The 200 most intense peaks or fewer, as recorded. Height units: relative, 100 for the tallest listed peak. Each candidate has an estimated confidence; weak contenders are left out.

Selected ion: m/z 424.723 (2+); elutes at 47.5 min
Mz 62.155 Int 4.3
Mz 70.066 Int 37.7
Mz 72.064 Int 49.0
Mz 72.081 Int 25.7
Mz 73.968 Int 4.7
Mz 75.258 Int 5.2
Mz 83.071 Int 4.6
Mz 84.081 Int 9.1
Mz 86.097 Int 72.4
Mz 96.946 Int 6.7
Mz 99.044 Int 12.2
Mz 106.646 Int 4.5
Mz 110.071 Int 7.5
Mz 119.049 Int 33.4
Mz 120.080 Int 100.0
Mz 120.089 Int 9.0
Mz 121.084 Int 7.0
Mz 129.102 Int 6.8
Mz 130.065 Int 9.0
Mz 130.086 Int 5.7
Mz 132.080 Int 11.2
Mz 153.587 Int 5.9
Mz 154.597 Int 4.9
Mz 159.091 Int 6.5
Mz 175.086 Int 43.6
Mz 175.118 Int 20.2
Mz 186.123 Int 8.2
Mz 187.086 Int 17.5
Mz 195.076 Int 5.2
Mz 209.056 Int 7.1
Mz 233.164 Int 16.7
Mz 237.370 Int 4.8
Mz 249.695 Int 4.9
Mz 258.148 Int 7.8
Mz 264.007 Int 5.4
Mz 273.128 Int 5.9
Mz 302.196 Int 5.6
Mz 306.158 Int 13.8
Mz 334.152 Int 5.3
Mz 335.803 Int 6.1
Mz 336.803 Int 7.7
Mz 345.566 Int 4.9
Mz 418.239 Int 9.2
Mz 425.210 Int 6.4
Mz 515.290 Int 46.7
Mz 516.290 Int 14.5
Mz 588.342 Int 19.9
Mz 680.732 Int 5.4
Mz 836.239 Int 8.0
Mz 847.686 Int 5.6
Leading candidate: FWPSVGR (confidence 95%)
Mods: none; Elemental formula: C41H57N11O9; Calculated mass: 847.4341 Da; Share of listed intensity explained: 39%; Cleavages seen: 3 of 6; Source protein: Glycine dehydrogenase (decarboxylating) (gcvP, A0A0K2G6R6); Neutral mass: 847.431 Da; Residues the ladder does not order: F1-W2, S4-G6
Ions assigned: y1 +R at 175.118, y4 +SVG at 418.239, y5 +P at 515.290, y5++ at 258.148, b2 +FW at 334.152, a2 at 306.158, P immonium at 70.066, V immonium at 72.081, F immonium at 120.080, W immonium at 159.091, F immonium isotope at 121.084, y5 isotope at 516.290

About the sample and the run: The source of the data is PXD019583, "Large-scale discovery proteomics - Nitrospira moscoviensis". Species of origin: Nitrospira moscoviensis. The protein sample was treated with trypsin for digestion. Source instrument: Q Exactive.